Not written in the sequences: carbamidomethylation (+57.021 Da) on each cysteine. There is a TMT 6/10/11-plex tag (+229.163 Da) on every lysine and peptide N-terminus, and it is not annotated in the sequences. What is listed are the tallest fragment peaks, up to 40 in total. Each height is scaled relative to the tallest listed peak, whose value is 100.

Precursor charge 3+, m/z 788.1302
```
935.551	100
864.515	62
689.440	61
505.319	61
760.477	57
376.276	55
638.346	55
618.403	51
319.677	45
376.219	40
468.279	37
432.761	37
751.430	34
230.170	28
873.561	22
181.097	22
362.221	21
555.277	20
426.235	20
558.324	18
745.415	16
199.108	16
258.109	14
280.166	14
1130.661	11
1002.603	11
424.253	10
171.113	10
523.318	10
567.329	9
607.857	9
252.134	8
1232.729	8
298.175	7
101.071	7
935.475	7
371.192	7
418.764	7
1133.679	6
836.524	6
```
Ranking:
1) GHVDILAPTVQELAALEK (near certain)
Modified residues: only the fixed ones; Elemental formula: C101[13C]8H182N24[15N]2O31; Calculated monoisotopic mass: 2361.3673 Da; Precursor mass error: +0.6 ppm; Matched intensity: 95%; Bond coverage: 15 of 17; Organism: Rattus norvegicus; Precursor neutral mass: 2361.369 Da; Residues whose order the peaks leave open: G1-H2, P8-T9
Fragment assignments: 376.276: y1, 505.319: y2, 618.403: y3, 689.440: y4, 760.477: y5, 873.561: y6, 1002.603: y7, 1130.661: y8, 424.253: b2, 523.318: b3, 638.346: b4, 319.677: b4 2+, 751.430: b5, 376.219: b5 2+, 864.515: b6, 432.761: b6 2+, 935.551: b7, 468.279: b7 2+, 567.329: b9 2+, 1232.729: b10, 745.415: b12 2+, 558.324: b9-H2O 2+, 607.857: b10-H2O 2+, 836.524: a6, 171.113: int PT-CO, 181.097: int PT-H2O, 199.108: int PT, 258.109: int QE, 280.166: int PTV-H2O, 298.175: int PTV, 371.192: int QEL, 426.235: int PTVQ, 555.277: int PTVQE, 101.071: imm Q, 230.170: tag ion

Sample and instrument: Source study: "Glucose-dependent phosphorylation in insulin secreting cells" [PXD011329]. The biological material was derived from Rattus norvegicus. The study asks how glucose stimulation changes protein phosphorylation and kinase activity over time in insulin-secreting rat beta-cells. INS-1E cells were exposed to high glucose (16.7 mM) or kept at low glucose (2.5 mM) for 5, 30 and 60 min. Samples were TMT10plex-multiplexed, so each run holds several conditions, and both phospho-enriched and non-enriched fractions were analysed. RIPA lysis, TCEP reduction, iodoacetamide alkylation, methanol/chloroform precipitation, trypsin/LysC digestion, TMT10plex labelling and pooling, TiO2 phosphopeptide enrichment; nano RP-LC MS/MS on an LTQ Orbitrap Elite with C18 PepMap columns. Experimental condition: strain: INS-1E; material: cell lysate; medium: Krebs-Ringer bicarbonate HEPES buffer; multiplexed conditions: high glucose 16.7 mM and low glucose 2.5 mM at 5, 30 and 60 min. Digestion protease: trypsin. For these measurements the instrument was LTQ Orbitrap Elite.